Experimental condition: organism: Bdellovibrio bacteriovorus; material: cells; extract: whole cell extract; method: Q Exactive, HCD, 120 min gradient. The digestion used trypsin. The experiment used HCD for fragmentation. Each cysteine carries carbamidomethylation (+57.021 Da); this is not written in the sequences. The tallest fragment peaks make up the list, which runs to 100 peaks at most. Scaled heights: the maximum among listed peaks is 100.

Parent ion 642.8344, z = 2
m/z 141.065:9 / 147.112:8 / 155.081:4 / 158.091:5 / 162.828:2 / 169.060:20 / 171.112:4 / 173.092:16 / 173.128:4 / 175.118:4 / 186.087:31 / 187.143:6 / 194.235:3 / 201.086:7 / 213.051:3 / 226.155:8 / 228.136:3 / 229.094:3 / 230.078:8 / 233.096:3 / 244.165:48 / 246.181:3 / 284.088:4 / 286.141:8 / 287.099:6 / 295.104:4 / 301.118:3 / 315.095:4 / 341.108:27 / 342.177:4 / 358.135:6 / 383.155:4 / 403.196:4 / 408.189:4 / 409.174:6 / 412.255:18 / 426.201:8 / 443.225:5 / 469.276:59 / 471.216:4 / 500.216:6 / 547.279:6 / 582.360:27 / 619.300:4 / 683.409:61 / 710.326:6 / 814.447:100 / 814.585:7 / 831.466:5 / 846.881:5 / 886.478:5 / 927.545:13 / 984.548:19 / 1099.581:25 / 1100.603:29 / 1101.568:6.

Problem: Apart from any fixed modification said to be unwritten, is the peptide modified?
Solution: Yes, deamidation on N3.

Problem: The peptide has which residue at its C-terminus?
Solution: Lysine (K)

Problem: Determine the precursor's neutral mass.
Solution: It is 1283.654 Da, since (m/z − 1.00728) × 2 gives that value.

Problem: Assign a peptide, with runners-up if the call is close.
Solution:
1. ANN[+0.9840]GLMTLGPAPK [very high]

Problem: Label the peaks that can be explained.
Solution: {"y(1)+": 147.112, "internal-GP": 155.081, "a(2)+": 158.091, "b(2)-NH3+": 169.060, "internal-GL": 171.112, "b(2)+": 186.087, "y(2)-H2O+": 226.155, "internal-NN[+0.9840]": 230.078, "internal-MT": 233.096, "y(2)+": 244.165, "b(3)-NH3+": 284.088, "internal-N[+0.9840]GL": 286.141, "internal-NN[+0.9840]G": 287.099, "b(3)+": 301.118, "b(4)-NH3+": 341.108, "b(4)+": 358.135, "y(4)+": 412.255, "a(5)+": 443.225, "y(5)+": 469.276, "b(5)+": 471.216, "y(6)+": 582.360, "y(7)+": 683.409, "y(8)+": 814.447, "y(10)+": 984.548, "y(11)+": 1099.581}